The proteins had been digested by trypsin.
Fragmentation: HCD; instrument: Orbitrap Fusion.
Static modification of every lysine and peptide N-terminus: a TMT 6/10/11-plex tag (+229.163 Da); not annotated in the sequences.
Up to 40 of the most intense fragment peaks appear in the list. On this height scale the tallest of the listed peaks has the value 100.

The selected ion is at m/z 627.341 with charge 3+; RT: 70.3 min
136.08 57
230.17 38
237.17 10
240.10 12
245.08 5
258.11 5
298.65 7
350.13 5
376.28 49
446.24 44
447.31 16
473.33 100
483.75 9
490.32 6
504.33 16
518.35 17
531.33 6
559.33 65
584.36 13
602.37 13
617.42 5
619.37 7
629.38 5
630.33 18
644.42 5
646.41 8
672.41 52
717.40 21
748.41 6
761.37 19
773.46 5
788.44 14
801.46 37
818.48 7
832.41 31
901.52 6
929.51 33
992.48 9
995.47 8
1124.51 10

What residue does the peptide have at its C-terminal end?
That is lysine (K).

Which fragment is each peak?
  376.28 y1+
  473.33 y2+
  237.17 y2++
  602.37 y3+
  717.40 y4+
  788.44 y5+
  446.24 b2+
  559.33 b3+
  672.41 b4+
  801.46 b5+
  929.51 b6+
  584.36 y3-H2O+
  531.33 a3+
  644.42 a4+
  773.46 a5+
  901.52 a6+
  240.10 internal-EQ-H2O
  245.08 internal-DE
  258.11 internal-EQ
  350.13 internal-YAD
  136.08 Y immonium
  230.17 tag ion

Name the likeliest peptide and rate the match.
TDIIEQYADEPK - 99%
Probable second peptide in the scan: AEAEMAYELQAAK (3+), giving y2+ 447.31, y3+ 518.35, b4+ 630.33, y4+ 646.41, b5+ 761.37, b6+ 832.41, b7+ 995.47, b8+ 1124.51